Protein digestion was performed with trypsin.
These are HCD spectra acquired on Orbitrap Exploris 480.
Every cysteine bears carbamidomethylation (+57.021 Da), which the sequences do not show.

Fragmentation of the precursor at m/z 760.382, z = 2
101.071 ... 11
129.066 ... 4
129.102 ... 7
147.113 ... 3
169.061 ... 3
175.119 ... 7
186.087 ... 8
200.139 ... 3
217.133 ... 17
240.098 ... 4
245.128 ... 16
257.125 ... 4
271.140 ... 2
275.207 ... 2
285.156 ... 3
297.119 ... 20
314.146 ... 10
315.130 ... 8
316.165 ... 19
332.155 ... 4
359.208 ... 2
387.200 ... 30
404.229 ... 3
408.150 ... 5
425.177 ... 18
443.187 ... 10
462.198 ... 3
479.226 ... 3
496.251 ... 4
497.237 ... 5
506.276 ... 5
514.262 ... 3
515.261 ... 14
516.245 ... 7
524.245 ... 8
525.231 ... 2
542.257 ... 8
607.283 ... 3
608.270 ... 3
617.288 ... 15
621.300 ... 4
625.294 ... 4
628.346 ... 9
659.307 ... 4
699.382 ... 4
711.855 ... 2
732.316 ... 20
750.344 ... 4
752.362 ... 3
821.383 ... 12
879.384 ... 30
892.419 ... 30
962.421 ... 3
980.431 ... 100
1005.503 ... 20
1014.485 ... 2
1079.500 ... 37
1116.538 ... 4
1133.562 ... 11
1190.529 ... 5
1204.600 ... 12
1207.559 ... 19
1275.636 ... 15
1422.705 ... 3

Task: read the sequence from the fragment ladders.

Precursor m/z 760.382 at 2+ works out to 1518.749 Da neutral mass.

Here is the y series, read from the C-terminus and starting from water plus a proton (19.018):
y1 147.113: +128.095 = K
y2 275.207: +128.094 = K
y4 506.276: +231.069 = a gap (could be A + C(+57.02), in either order)
y5 621.300: +115.024 = D
y6 750.344: +129.044 = E
y7 821.383: +71.039 = A
y8 892.419: +71.036 = A
y9 1005.503: +113.084 = L/I
y10 1133.562: +128.059 = Q
y11 1204.600: +71.038 = A
y12 1275.636: +71.036 = A
y13 1422.705: +147.069 = F
Subtract the last y ion from the whole peptide (MH+): 97.05 = P

In the b series, reading runs from the N-terminus and begins at a proton (1.007):
b2 245.128: +244.121 = a gap (could be F + P, or L/I + M, in either order)
b3 316.165: +71.037 = A
b4 387.200: +71.035 = A
b5 515.261: +128.061 = Q
b6 628.346: +113.085 = L/I
b7 699.382: +71.036 = A
b(n) 1014.485: +315.103 = a gap (could be E + W, in either order)

Putting the steps together: PFAAQLAAED(231.069 Da)KK. This is not a full sequence. L = Leu or Ile.

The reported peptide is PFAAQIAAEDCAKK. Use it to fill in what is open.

C[+57.0215]A weighs 231.068, for the gap of 231.069.
The whole peptide comes to 1518.750 Da, against 1518.749 measured.

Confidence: confident
Fragment ions:
mz,ion
101.071,immonium Q
129.102,y1-H2O+
147.113,y1+
217.133,a2+
245.128,b2+
271.140,AAQ internal
275.207,y2+
316.165,b3+
359.208,a4+
387.200,b4+
506.276,y4+
515.261,b5+
621.300,y5+
628.346,b6+
699.382,b7+
711.855,y13++
750.344,y6+
821.383,y7+
892.419,y8+
1005.503,y9+
1014.485,b10+
1116.538,y10-NH3+
1133.562,y10+
1204.600,y11+
1275.636,y12+
1422.705,y13+